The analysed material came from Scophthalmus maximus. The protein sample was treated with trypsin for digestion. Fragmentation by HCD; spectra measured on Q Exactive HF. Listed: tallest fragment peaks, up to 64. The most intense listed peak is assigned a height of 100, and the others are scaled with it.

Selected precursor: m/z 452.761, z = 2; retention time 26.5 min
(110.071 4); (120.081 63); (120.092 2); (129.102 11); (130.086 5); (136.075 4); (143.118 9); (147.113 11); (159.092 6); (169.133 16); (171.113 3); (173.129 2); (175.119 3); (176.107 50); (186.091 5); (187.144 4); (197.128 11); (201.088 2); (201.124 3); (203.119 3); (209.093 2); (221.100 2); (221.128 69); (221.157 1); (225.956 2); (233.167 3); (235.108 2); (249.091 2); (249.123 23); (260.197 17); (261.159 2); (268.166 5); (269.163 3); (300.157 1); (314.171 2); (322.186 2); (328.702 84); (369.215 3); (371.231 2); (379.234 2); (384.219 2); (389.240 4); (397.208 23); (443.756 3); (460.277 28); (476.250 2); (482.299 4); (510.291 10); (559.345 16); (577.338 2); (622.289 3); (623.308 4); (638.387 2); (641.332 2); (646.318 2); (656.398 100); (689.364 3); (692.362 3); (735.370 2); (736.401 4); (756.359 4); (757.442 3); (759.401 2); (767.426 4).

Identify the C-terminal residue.
K, that is, lysine.

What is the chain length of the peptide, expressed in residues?
A total of 8 residues.

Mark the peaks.
147.113 [y1] | 260.197 [y2] | 389.240 [y3] | 460.277 [y4] | 559.345 [y5] | 656.398 [y6] | 328.702 [y6++] | 757.442 [y7] | 249.123 [b2] | 129.102 [y1-H2O] | 130.086 [y1-NH3] | 371.231 [y3-H2O] | 638.387 [y6-H2O] | 221.128 [a2] | 443.756 [parent-H2O++] | 143.118 [internal VA-CO] | 169.133 [internal PV-CO] | 171.113 [internal VA] | 197.128 [internal PV] | 201.088 [internal AE] | 268.166 [internal PVA] | 300.157 [internal VAE] | 314.171 [internal AEL] | 369.215 [internal TPVA] | 397.208 [internal PVAE] | 510.291 [internal PVAEL] | 120.081 [imm F]

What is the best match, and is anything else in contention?
FTPVAELK (confident)

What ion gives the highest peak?
The signal at m/z 656.398 corresponds to y6, namely the last 6 residues (PVAELK), charge 1+.

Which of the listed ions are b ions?
b2.

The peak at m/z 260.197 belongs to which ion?
You are looking at y2 at m/z 260.197, which corresponds to the last 2 residues (LK), charge 1+.

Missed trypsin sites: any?
None present.